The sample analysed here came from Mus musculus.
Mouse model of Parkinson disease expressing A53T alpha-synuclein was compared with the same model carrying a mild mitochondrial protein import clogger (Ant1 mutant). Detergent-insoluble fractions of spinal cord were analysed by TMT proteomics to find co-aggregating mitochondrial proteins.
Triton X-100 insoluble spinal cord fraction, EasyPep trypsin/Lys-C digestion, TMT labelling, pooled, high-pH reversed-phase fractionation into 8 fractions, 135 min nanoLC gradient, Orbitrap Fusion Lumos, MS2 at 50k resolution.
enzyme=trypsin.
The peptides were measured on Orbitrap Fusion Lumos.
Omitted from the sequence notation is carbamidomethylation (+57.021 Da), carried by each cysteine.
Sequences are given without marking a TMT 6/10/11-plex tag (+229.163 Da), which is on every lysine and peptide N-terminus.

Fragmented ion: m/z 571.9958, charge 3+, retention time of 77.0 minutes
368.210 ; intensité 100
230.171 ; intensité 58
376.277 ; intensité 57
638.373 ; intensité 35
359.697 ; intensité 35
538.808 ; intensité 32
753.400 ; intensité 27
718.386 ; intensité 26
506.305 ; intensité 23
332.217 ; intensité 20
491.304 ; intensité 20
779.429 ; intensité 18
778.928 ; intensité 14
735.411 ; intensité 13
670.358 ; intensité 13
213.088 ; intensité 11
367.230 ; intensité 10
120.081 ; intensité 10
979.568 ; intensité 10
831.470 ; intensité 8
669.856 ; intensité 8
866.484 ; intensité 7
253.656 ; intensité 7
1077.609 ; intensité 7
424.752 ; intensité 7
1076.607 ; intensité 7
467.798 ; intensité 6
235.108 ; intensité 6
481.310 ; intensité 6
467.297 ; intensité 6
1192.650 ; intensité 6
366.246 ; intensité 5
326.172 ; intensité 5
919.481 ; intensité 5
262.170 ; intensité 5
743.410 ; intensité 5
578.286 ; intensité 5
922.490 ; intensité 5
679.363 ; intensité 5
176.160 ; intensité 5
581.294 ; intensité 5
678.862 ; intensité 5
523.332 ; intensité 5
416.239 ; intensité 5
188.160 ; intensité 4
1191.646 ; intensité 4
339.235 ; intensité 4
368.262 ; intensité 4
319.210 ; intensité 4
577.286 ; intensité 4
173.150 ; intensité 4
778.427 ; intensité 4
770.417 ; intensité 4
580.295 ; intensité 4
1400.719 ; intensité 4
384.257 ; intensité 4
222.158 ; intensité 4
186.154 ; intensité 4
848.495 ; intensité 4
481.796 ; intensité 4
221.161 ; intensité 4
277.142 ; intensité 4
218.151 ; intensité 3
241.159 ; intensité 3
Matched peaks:
| m/z | ion |
|---|---|
| 376.277 | y1 |
| 491.304 | y2 |
| 638.373 | y3 |
| 753.400 | y4 |
| 866.484 | y5 |
| 979.568 | y6 |
| 1191.646 | y8 |
| 367.230 | b1 |
| 523.332 | b2 |
| 262.170 | b2++ |
| 735.411 | b4 |
| 368.210 | b4++ |
| 848.495 | b5 |
| 424.752 | b5++ |
| 1076.607 | b7 |
| 538.808 | b7++ |
| 669.856 | b9++ |
| 506.305 | b2-NH3 |
| 253.656 | b2-NH3++ |
| 718.386 | b4-NH3 |
| 359.697 | b4-NH3++ |
| 831.470 | b5-NH3 |
| 416.239 | b5-NH3++ |
| 339.235 | a1 |
| 213.088 | internal-PD |
| 326.172 | internal-PDL |
| 120.081 | Imm-F |
| 230.171 | intact tag |
| 670.358 | b9++ 13C |
| 1077.609 | b7 13C |
| 1192.650 | y8 13C |
Candidate sequences:
1. HRPDLIDFDK | almost certain
PTMs: only the fixed ones
Formula: C72[13C]8H126N18[15N]2O21
Precursor mass error: +2.3 ppm
Matched intensity: 75%
Bonds covered: 8 of 9
Observed mass: 1712.966 Da
Order not fixed by the main ion series: P3-D4